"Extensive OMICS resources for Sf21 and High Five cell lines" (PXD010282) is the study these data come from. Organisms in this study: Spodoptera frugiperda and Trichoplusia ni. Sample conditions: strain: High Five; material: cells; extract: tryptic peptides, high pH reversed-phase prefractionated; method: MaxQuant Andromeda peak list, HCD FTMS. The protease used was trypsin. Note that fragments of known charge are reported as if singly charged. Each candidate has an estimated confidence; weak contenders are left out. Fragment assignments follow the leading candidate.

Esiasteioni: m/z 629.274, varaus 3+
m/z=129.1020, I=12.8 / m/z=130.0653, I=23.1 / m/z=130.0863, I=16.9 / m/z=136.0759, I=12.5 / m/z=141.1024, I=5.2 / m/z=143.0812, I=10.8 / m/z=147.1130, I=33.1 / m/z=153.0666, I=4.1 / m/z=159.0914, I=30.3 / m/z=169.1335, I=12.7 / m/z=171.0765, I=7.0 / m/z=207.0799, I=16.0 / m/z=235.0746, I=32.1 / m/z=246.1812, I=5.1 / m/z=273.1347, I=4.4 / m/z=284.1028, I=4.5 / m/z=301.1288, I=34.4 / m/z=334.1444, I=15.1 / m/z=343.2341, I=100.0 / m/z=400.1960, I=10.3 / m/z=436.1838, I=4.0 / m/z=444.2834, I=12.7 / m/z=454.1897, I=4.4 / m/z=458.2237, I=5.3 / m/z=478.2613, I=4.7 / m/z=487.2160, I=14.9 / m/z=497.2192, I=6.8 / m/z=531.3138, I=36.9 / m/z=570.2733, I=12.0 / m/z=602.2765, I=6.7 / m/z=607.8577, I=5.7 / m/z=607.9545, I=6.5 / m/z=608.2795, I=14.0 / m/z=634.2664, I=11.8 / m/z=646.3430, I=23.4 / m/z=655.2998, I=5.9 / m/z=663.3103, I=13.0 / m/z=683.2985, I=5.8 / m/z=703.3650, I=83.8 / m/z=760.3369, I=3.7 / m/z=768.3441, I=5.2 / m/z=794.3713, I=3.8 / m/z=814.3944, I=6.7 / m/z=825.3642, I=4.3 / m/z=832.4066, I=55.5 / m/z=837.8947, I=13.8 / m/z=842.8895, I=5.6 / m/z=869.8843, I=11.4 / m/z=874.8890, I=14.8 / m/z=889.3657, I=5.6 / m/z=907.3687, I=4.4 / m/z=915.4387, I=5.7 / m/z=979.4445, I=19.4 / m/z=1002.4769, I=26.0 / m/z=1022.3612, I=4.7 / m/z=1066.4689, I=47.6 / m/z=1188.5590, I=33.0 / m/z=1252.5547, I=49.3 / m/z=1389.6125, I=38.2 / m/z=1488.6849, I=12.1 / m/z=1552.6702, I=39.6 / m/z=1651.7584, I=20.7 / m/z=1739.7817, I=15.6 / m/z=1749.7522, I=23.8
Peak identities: y1 (147.11), y2 (246.18), y3 (343.23), y4 (444.28), y5 (531.31), y6 (646.34), y7 (703.37), y8 (832.41), y9 (979.44), y10 (1066.47), y11 (1252.55), y12 (1389.61), y13 (1552.67), y14 (1651.76), y15^2 (869.88), b2 (235.07), b3 (334.14), b5 (634.27), b7 (907.37), b7^2 (454.19), y1-18 (129.10), y1-17 (130.09), y8-18 (814.39), y9-64 (915.44), y10-64 (1002.48), y11-64 (1188.56), y13-64 (1488.68), y15-64^2 (837.89), b2-64 (171.08), b7-18 (889.37), a2 (207.08), internal YH-28 (273.13), internal YH (301.13), internal VYH (400.20), immonium Y (136.08), immonium W (159.09)
Call: M(+15.99)SVYHWSM(+15.99)EGDSTPVK (confidence 0.99)
Modified residues: oxidation on M1 and oxidation on M8 | Chemical formula: C81H120N20O28S2 | Calculated mass: 1884.8022 Da | Explained intensity: 78% | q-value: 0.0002 | Neutral mass: 1884.800 Da | Order not shown by the fragments: none